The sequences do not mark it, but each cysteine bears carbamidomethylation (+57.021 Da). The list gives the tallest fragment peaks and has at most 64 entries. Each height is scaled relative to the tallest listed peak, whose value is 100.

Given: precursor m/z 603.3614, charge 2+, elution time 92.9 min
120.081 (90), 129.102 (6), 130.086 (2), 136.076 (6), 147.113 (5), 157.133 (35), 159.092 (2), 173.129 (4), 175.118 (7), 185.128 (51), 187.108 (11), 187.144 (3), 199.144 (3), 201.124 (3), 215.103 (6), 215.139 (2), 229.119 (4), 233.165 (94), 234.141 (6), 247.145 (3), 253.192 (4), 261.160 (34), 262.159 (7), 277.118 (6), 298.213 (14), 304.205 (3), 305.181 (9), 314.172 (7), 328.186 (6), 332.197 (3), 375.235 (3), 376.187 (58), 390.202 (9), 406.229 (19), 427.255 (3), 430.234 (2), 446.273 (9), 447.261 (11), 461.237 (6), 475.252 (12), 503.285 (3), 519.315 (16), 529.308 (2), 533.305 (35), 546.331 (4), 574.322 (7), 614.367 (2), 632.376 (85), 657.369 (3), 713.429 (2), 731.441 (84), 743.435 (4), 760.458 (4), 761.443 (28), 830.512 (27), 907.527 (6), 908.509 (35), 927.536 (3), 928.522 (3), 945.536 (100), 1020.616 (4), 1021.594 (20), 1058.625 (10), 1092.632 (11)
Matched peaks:
120.081 → Imm-F
129.102 → y1-H2O
130.086 → y1-NH3
147.113 → y1
157.133 → a2
185.128 → b2
234.141 → y2
298.213 → b3
305.181 → y3
332.197 → int(ALF)
390.202 → int(LFQ[Deamidated])
406.229 → y4
461.237 → int(ALFQ[Deamidated])
503.285 → int(LFQ[Deamidated]I)
519.315 → y5
546.331 → a5
574.322 → b5
743.435 → y7-H2O
761.443 → y7
908.509 → y8
1021.594 → y9
1092.632 → y10
Best candidate: LALFQ[Deamidated]ILTASK 98%
PTMs: deamidation on Q5
Elemental formula: C57H96N12O16
Theoretical neutral mass: 1204.7067 Da
Error: +1.3 ppm
Share of listed intensity explained: 36%
Cleavages seen: 10 of 10
Protein: Cystatin kininogen-type domain-containing protein (kng1, A0A8P4KQN8)
Organism: Dicentrarchus labrax

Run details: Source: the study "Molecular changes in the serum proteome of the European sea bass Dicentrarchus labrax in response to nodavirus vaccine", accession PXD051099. Sample organism: Dicentrarchus labrax. The sample: material: blood serum. Protease: trypsin. Instrument = Orbitrap Exploris 480.